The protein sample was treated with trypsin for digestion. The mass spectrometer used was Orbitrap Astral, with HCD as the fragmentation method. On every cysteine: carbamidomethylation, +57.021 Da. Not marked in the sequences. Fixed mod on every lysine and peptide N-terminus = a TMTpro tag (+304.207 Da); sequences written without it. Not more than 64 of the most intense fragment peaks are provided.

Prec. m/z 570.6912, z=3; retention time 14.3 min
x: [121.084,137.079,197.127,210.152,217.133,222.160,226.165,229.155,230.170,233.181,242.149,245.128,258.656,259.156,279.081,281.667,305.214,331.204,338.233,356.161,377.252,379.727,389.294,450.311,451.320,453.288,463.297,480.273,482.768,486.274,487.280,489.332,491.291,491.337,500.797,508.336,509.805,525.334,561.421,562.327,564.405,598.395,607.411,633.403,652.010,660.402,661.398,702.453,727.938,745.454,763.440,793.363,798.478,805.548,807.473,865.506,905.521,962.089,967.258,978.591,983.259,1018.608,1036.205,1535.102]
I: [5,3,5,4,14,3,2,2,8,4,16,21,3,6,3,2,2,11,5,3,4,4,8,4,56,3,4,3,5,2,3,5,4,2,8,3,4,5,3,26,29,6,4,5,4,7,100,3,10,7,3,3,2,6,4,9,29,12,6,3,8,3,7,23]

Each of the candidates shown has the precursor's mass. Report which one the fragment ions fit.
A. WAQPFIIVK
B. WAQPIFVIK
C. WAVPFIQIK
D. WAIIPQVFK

C, peptide WAVPFIQIK. Match counts for b and y ions: 4 for A, 5 for B, 10 for C and 5 for D.

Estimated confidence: 0.99
Assignments: internal VP (197.127), internal PF-CO (217.133), y(1)(2+) (226.165), internal IQ (242.149), internal PF (245.128), cleaved tag (305.214), y(1) (451.320), a(1) (463.297), internal PFIQ (486.274), b(1) (491.291), y(6)(2+) (525.334), b(2) (562.327), y(2) (564.405), a(3) (633.403), b(3) (661.398), y(4) (805.548), b(5) (905.521), b(6) (1018.608)